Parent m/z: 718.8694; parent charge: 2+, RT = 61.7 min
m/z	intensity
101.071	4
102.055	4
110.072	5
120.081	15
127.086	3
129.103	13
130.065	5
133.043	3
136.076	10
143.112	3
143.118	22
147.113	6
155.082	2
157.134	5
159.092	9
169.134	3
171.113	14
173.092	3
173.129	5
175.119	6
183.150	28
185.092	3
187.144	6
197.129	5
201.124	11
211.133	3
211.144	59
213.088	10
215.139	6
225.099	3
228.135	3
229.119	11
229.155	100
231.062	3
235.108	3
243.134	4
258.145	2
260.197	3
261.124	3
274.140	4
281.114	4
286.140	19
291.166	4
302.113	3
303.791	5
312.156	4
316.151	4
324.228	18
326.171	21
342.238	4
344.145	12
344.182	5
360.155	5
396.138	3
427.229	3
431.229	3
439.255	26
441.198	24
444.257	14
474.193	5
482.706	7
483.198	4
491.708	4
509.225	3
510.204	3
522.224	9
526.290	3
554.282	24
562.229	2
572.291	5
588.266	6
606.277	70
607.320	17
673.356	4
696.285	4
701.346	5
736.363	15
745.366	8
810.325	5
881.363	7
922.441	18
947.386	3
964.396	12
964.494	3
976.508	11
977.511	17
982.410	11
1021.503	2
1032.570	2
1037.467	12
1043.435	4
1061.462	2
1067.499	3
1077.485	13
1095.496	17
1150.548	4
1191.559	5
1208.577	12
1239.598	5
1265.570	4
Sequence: SHGNNWNATILPL, high
Modified residues: none; Monoisotopic mass: 1435.7208 Da; Error: +2.4 ppm; Explained intensity: 32%; Bond coverage: 8 of 12; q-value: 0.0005; Neutral mass: 1435.724 Da; Peptide ends: one end was not made by the enzyme
Assigned peaks:
y2	229.155
y2-H2O	211.144
y3-H2O	324.228
b10	1095.496
b10-H2O	1077.485
b11	1208.577
b9-H2O	964.396
b9	982.410
imm W	159.092
b8	881.363
b9-H2O 2+	482.706
imm H	110.072
b7	810.325
b11-NH3	1191.559
b6	696.285
b9 2+	491.708
y3	342.238
b9-NH3 2+	483.198
a10	1067.499
b5	510.204
b2	225.099

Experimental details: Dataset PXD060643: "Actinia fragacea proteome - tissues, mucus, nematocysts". Organism of origin: Actinia fragacea. The sample: extract: SDT buffer protein extract, trypsin digest. Proteins were cut into peptides with trypsin. Instrument: Q Exactive HF; fragmentation: HCD.